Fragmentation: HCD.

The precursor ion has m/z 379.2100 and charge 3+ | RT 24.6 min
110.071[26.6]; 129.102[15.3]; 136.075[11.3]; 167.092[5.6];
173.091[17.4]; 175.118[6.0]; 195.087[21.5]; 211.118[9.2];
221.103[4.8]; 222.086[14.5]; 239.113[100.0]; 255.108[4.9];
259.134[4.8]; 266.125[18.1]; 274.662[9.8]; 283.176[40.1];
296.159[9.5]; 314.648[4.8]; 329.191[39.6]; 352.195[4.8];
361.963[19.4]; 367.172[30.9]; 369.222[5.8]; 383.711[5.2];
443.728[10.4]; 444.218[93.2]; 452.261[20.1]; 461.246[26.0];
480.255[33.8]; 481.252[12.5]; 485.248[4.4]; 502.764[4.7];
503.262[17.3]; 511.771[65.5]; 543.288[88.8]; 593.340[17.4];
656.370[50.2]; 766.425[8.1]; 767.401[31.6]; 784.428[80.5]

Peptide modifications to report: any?
Negative.

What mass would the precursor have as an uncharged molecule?
It comes to 1134.608 Da, via (m/z − 1.00728) × 3.

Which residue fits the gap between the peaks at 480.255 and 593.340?
Measured gap 113.085 versus residue mass 113.084: a match to leucine or isoleucine (L/I).

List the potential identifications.
ITHQIVDRPG (confident, 99%)

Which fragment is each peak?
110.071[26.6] imm(H); 129.102[15.3] none; 136.075[11.3] none; 167.092[5.6] none;
173.091[17.4] y2; 175.118[6.0] none; 195.087[21.5] none; 211.118[9.2] internal TH-CO;
221.103[4.8] internal TH-H2O; 222.086[14.5] none; 239.113[100.0] internal TH; 255.108[4.9] none;
259.134[4.8] none; 266.125[18.1] internal HQ; 274.662[9.8] none; 283.176[40.1] none;
296.159[9.5] none; 314.648[4.8] none; 329.191[39.6] y3; 352.195[4.8] b3;
361.963[19.4] none; 367.172[30.9] internal THQ; 369.222[5.8] none; 383.711[5.2] y7-H2O(2+);
443.728[10.4] none; 444.218[93.2] y4; 452.261[20.1] a4; 461.246[26.0] y8(2+);
480.255[33.8] b4; 481.252[12.5] none; 485.248[4.4] none; 502.764[4.7] y9-H2O(2+);
503.262[17.3] y9-NH3(2+); 511.771[65.5] y9(2+); 543.288[88.8] y5; 593.340[17.4] b5;
656.370[50.2] y6; 766.425[8.1] y7-H2O; 767.401[31.6] y7-NH3; 784.428[80.5] y7